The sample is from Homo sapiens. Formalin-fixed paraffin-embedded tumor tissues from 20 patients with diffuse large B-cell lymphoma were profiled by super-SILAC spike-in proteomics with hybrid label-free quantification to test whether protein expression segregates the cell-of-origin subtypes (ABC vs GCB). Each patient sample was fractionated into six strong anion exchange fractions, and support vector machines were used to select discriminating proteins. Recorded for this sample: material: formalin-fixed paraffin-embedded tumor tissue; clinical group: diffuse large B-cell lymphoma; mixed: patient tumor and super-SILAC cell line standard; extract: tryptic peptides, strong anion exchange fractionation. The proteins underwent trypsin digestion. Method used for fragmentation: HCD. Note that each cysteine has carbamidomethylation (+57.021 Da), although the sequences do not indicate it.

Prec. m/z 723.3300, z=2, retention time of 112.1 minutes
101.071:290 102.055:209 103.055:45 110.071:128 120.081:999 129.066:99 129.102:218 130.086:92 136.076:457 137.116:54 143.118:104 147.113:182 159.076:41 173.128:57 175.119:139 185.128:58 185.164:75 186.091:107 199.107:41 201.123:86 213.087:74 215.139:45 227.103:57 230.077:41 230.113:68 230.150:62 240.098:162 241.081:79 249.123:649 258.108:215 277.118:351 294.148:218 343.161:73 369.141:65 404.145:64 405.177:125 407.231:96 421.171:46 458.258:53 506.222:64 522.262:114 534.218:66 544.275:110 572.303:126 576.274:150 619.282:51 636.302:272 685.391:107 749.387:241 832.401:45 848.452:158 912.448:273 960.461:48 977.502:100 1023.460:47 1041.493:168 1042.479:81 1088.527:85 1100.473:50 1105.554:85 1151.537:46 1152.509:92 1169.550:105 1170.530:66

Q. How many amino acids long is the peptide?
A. Residue count: 11.

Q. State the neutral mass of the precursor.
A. Evaluating 2 × (m/z − 1.00728) gives 1444.645 Da.

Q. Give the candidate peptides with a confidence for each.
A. FEQEYLNDLM(ox)K
Certainty: 0.99

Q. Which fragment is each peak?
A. y1 = 147.11, y2 = 294.15, y3 = 407.23, y4 = 522.26, y5 = 636.30, y6 = 749.39, y7 = 912.45, y8 = 1041.49, y9 = 1169.55, b2 = 277.12, b3 = 405.18, b4 = 534.22, y1-18 = 129.10, y1-17 = 130.09, y2-64 = 230.15, y4-64 = 458.26, y5-64 = 572.30, y6-64 = 685.39, y7-64 = 848.45, y9-64 = 1105.55, y9-18 = 1151.54, y9-18^2 = 576.27, a2 = 249.12, a4 = 506.22, int(ND) = 230.08, int(EQ-28) = 230.11, int(EQ-18) = 240.10, int(EQ) = 258.11, int(LND) = 343.16, int(QEY) = 421.17, Q immonium = 101.07, E immonium = 102.06, F immonium = 120.08, Y immonium = 136.08

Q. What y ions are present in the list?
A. y1, y2, y3, y4, y5, y6, y7, y8 and y9.

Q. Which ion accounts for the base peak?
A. At m/z 120.081 the ion is F immonium, which denotes the immonium ion of phenylalanine.

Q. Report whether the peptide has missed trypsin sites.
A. The peptide contains none.